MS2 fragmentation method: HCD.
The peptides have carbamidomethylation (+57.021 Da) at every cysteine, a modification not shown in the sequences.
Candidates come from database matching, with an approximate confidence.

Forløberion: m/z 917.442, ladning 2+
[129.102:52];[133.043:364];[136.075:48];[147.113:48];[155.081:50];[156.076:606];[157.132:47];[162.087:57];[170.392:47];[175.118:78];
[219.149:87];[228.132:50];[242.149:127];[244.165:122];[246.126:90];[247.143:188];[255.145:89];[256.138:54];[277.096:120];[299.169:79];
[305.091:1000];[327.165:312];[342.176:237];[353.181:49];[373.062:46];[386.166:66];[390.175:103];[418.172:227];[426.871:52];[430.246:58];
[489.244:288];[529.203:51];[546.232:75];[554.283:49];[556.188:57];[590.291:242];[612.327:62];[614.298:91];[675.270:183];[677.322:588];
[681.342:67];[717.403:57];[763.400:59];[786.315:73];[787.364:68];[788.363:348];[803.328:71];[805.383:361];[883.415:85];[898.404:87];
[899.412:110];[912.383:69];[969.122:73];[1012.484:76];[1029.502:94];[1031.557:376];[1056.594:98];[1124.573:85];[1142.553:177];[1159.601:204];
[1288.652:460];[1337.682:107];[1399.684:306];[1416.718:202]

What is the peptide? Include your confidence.
SGCIQEQLLQSTFSVH
Estimated probability: 99%

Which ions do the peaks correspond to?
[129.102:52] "n/a";[133.043:364] "imm(C(cam))";[136.075:48] "n/a";[147.113:48] "n/a";[155.081:50] "n/a";[156.076:606] "y1";[157.132:47] "n/a";[162.087:57] "n/a";[170.392:47] "n/a";[175.118:78] "n/a";
[219.149:87] "n/a";[228.132:50] "n/a";[242.149:127] "internal IQ";[244.165:122] "n/a";[246.126:90] "n/a";[247.143:188] "n/a";[255.145:89] "y2";[256.138:54] "n/a";[277.096:120] "a3";[299.169:79] "n/a";
[305.091:1000] "b3";[327.165:312] "n/a";[342.176:237] "y3";[353.181:49] "n/a";[373.062:46] "n/a";[386.166:66] "internal QEQ";[390.175:103] "n/a";[418.172:227] "b4";[426.871:52] "n/a";[430.246:58] "n/a";
[489.244:288] "y4";[529.203:51] "b5-NH3";[546.232:75] "b5";[554.283:49] "n/a";[556.188:57] "n/a";[590.291:242] "y5";[612.327:62] "n/a";[614.298:91] "n/a";[675.270:183] "b6";[677.322:588] "y6";
[681.342:67] "n/a";[717.403:57] "n/a";[763.400:59] "n/a";[786.315:73] "b7-NH3";[787.364:68] "y7-H2O";[788.363:348] "y7-NH3";[803.328:71] "b7";[805.383:361] "y7";[883.415:85] "n/a";[898.404:87] "b8-H2O";
[899.412:110] "n/a";[912.383:69] "n/a";[969.122:73] "n/a";[1012.484:76] "b9-NH3";[1029.502:94] "b9";[1031.557:376] "y9";[1056.594:98] "n/a";[1124.573:85] "n/a";[1142.553:177] "n/a";[1159.601:204] "y10";
[1288.652:460] "y11";[1337.682:107] "n/a";[1399.684:306] "y12-NH3";[1416.718:202] "y12"

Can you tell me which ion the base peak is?
m/z 305.091 is assigned as b3, that is, the first 3 residues (SGC), charge 1+.